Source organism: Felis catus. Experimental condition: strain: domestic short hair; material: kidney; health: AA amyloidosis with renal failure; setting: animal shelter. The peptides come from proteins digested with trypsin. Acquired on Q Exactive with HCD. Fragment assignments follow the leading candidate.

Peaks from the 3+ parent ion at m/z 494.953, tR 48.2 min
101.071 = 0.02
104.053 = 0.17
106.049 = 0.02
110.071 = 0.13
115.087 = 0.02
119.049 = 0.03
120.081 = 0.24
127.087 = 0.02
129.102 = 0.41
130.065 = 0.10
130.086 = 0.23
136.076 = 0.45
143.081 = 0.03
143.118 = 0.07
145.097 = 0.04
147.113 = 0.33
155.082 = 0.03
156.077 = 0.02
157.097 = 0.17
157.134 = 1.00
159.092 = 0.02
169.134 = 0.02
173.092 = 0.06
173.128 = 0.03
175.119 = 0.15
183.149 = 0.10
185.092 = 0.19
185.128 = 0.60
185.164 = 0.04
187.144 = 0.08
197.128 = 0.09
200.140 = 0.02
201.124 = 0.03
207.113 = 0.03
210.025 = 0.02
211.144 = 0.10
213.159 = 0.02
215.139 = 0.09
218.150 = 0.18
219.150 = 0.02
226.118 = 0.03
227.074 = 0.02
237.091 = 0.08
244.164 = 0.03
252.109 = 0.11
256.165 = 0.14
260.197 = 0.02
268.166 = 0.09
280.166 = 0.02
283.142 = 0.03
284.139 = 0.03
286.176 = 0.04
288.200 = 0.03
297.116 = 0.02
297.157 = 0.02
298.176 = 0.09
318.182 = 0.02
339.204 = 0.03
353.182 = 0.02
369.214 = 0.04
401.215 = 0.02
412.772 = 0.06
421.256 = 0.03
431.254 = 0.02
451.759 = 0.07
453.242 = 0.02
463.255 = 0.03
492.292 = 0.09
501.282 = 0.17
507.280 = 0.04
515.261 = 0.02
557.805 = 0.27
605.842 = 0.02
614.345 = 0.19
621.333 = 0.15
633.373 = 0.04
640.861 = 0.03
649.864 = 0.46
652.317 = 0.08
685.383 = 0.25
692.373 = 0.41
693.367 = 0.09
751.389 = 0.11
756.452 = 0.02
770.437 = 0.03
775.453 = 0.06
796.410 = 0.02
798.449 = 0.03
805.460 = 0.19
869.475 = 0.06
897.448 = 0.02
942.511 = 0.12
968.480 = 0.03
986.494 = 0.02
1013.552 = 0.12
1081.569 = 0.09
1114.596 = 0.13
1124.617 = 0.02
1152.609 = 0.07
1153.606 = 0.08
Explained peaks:
* 147.113 = y1
* 218.150 = y2
* 501.282 = y4
* 756.452 = y6
* 942.511 = y8
* 1013.552 = y9
* 507.280 = y9++
* 1114.596 = y10
* 557.805 = y10++
* 614.345 = y11++
* 649.864 = y12++
* 685.383 = y13++
* 185.128 = b2
* 256.165 = b3
* 129.102 = y1-H2O
* 130.086 = y1-NH3
* 200.140 = y2-H2O
* 201.124 = y2-NH3
* 640.861 = y12-H2O++
* 157.134 = a2
* 115.087 = int. AA-CO
* 143.081 = int. AA
* 145.097 = int. TA-CO
* 155.082 = int. TA-H2O
* 169.134 = int. VP-CO
* 173.092 = int. TA
* 187.144 = int. LT-CO
* 197.128 = int. VP
* 215.139 = int. LT
* 268.166 = int. ALT-H2O
* 284.139 = int. PW
* 286.176 = int. ALT
* 159.092 = Imm-W
Top hit: LAALTAGERVPWAK
Chance of being right: 99%
Alternatives: none
Chemical formula: C68H111N19O18
Theoretical neutral mass: 1481.8354 Da
Cleavages seen: 10 of 13
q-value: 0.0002
Precursor neutral mass: 1481.837 Da